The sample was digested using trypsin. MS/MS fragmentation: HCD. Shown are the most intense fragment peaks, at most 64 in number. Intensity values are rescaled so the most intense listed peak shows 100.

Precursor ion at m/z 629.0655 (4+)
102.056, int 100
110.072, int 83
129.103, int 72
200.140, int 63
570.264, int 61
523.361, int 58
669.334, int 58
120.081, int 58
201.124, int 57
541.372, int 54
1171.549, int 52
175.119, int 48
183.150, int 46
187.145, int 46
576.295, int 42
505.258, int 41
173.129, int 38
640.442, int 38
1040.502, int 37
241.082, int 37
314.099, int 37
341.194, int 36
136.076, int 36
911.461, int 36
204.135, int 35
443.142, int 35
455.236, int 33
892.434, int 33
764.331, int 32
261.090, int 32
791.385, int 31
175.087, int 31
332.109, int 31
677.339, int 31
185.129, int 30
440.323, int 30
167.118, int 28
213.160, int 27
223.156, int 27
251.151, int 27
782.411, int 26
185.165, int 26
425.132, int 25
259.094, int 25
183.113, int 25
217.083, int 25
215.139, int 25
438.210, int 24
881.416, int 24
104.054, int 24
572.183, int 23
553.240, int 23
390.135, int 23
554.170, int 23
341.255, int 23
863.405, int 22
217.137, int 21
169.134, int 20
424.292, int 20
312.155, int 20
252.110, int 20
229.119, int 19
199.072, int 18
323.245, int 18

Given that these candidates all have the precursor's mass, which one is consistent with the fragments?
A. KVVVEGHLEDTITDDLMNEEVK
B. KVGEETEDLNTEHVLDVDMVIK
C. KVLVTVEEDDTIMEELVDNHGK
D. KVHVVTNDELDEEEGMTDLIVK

C fits best. b and y ion matches: 0 for A, 1 for B, 13 for C and 0 for D.

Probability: 99%
Peak annotations: {"204.135": "y2 +GK", "341.194": "y3 +H", "455.236": "y4 +N", "570.264": "y5 +D", "669.334": "y6 +V", "782.411": "y7 +L", "911.461": "y8 +E", "1040.502": "y9 +E", "1171.549": "y10 +M", "341.255": "b3 +KVL", "440.323": "b4 +V", "541.372": "b5 +T", "640.442": "b6 +V", "129.103": "y1-H2O", "438.210": "y4-NH3", "553.240": "y5-NH3", "323.245": "b3-H2O", "523.361": "b5-H2O", "314.099": "int DDT-H2O", "332.109": "int DDT", "390.135": "int MEE", "102.056": "imm E", "104.054": "imm M", "110.072": "imm H"}
Likely co-fragmented peptide: HIEWESVLTNTAGC[+57.0215]LR [z=3] - y1 175.119, b2 251.151, y4 505.258, y5 576.295, y6 677.339, y7 791.385, b7 881.416, y8 892.434